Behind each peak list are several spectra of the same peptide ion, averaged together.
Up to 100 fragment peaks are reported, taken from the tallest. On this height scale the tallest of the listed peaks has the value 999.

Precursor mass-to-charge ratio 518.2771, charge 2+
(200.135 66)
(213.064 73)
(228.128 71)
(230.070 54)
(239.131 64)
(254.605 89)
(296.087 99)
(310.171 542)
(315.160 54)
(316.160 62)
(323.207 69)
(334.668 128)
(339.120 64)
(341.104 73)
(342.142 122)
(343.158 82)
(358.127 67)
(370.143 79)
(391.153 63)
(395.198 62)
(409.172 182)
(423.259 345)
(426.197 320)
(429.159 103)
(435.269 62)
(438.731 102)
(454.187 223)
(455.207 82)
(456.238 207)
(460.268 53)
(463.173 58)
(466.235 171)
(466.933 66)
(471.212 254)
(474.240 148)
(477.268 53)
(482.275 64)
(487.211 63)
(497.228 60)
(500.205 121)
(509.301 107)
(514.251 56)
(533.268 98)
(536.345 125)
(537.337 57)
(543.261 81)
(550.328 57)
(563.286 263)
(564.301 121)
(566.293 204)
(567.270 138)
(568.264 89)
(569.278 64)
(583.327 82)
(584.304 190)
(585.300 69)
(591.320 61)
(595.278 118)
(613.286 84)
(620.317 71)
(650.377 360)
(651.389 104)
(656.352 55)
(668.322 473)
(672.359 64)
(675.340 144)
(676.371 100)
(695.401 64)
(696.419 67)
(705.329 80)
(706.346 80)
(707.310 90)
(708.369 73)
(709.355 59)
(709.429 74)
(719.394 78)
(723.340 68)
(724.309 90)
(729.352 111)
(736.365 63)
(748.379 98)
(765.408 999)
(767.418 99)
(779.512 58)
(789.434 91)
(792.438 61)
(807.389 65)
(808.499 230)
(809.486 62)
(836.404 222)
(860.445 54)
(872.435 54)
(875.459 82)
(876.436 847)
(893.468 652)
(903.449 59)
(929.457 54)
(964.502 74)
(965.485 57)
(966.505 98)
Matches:
- AAQDNILYK, very strong, 99%
Modifications: none
Chemical formula: C46H74N12O15
Intensity explained: 43%
Order taken from the database: Y8-K9
Fragment matches: y2 = 310.171 | DNI internal = 343.158 | QDN internal = 358.127 | y3 = 423.259 | y7-NH3^2+ = 438.731 | DNIL internal = 456.238 | QDNI internal = 471.212 | y8-NH3^2+ = 474.240 | b5 = 500.205 | y4 = 536.345 | a6 = 585.300 | b6-H2O = 595.278 | b6 = 613.286 | y5 = 650.377 | y5 iso1 = 651.389 | b7-H2O = 708.369 | b7-NH3 = 709.355 | y6-NH3 = 748.379 | y6 = 765.408 | y7-H2O = 875.459 | y7-NH3 = 876.436 | y7 = 893.468 | y8 = 964.502

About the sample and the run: The sample was obtained from Zea mays. Precursors were fragmented using CID.